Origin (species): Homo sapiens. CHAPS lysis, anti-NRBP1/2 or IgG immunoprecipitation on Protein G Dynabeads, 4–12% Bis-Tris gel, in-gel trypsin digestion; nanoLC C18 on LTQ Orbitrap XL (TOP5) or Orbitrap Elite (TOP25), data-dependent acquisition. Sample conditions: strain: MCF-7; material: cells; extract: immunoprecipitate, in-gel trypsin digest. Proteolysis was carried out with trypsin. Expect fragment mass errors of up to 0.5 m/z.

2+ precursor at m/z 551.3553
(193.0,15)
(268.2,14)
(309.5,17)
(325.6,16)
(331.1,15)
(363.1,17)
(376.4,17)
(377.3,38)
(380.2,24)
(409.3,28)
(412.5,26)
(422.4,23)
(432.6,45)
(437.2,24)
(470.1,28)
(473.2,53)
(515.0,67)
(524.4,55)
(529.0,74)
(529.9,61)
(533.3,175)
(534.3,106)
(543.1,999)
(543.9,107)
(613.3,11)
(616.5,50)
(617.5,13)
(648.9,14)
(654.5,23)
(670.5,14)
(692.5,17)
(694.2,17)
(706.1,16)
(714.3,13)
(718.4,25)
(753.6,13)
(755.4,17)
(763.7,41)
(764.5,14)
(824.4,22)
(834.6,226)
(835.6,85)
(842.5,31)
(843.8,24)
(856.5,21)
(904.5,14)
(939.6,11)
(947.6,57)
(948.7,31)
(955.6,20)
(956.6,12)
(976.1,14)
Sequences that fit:
- (+26)-KIAFAITAIK [strong]
Mods: an acetaldehyde adduct on the N-terminus
Share of listed intensity explained: 20%
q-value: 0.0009
Protein's organism: Homo sapiens
Order not shown by the fragments: A5-A8
Fragment matches: 834.6 is y8, 835.6 is y8+i, 947.6 is y9, 616.5 is y6, 763.7 is y7, 842.5 is b8, 948.7 is y9+i, 955.6 is b9, 764.5 is y7+i, 617.5 is y6+i, 956.6 is b9+i